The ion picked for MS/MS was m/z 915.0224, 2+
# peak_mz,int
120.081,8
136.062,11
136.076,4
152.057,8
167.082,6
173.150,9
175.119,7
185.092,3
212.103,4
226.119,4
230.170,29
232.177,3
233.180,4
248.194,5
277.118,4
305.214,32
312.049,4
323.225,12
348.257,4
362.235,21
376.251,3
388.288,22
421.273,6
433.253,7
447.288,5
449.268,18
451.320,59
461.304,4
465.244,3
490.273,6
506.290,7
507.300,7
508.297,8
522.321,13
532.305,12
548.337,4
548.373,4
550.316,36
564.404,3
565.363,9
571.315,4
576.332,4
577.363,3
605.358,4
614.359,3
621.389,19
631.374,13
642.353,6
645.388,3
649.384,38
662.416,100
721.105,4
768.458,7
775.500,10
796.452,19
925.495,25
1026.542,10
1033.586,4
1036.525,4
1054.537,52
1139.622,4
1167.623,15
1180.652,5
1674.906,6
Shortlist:
- [TMTpro]-GSTVFEELPNK[TMTpro], probability 99%
Modified residues: a TMTpro tag on the N-terminus and a TMTpro tag on K11; Molecular formula: C70[13C]14H135N15[15N]4O25; Bonds covered: 10 of 10; From protein: Lactotransferrin (Ltf, P08071); Location: 229-239
Identified fragments: {"immonium F": 120.081, "internal PN": 212.103, "internal FE": 277.118, "cleaved tag": 305.214, "b1": 362.235, "a2": 421.273, "b2": 449.268, "y1": 451.320, "a3": 522.321, "b3-H2O": 532.305, "y2-NH3": 548.337, "b3": 550.316, "y2": 565.363, "a4": 621.389, "b4-H2O": 631.374, "y3-NH3": 645.388, "b4": 649.384, "y3": 662.416, "a5": 768.458, "y4": 775.500, "b5": 796.452, "b6": 925.495, "a7": 1026.542, "y6": 1033.586, "b7-H2O": 1036.525, "b7": 1054.537, "a8": 1139.622, "b8": 1167.623, "y7": 1180.652}

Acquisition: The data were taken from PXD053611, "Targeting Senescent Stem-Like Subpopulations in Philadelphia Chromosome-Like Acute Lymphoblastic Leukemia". Origin (species): Mus musculus. Sample conditions: run type: fraction series; material: leukemia cells from xenograft; health: CRLF2-rearranged Ph-like B-cell acute lymphoblastic leukemia; treatment: ruxolitinib in vivo; extract: TiO2 phosphopeptide enrichment; mixed channels: ruxolitinib 0, 3, 7, 28, 56 days in two xenograft models; fraction: 2. The peptides come from proteins digested with trypsin. The measurements used Q Exactive HF as the mass spectrometer and HCD for fragmentation.